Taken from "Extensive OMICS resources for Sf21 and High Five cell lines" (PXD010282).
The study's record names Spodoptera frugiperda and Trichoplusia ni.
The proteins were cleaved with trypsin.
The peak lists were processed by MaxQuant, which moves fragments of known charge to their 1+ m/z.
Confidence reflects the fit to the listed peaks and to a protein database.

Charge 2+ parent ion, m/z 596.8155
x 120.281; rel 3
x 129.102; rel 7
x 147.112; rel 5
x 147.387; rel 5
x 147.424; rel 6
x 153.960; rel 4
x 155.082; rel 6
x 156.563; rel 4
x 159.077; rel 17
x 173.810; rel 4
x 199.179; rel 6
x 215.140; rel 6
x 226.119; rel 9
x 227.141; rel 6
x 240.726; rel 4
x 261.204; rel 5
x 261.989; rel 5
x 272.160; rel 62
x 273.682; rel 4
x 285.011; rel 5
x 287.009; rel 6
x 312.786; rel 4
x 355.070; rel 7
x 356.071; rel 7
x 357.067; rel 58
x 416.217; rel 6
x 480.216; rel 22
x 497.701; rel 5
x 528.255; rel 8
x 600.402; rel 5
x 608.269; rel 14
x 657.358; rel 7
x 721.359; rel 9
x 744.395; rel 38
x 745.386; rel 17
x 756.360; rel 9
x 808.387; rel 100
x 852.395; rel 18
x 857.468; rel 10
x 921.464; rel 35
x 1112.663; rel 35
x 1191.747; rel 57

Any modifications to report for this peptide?
Affirmative: oxidation on M9.

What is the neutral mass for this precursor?
1191.616 Da, found by subtracting 1.00728 from the m/z and multiplying the difference by 2.

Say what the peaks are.
y1 +K 147.11 | y4 +GM(+15.99)E 480.22 | y5 +Q 608.27 | y6 +I 721.36 | y7 +S 808.39 | y8 +I 921.46 | b2 +TG 159.08 | b3 +L 272.16 | y1-H2O 129.10 | y4-CH4SO 416.22 | y6-CH4SO 657.36 | y8-CH4SO 857.47

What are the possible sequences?
TGLISIQGM(+15.99)EK (0.99)

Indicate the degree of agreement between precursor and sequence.
The calculated m/z equals 596.8157; accordingly, the error equals -0.4 ppm.

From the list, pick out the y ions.
y1, y4, y5, y6, y7 and y8.

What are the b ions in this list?
b2 and b3.

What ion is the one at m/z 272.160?
The peak at m/z 272.160 comes from b3, that is, the first 3 residues (TGL), charge 1+.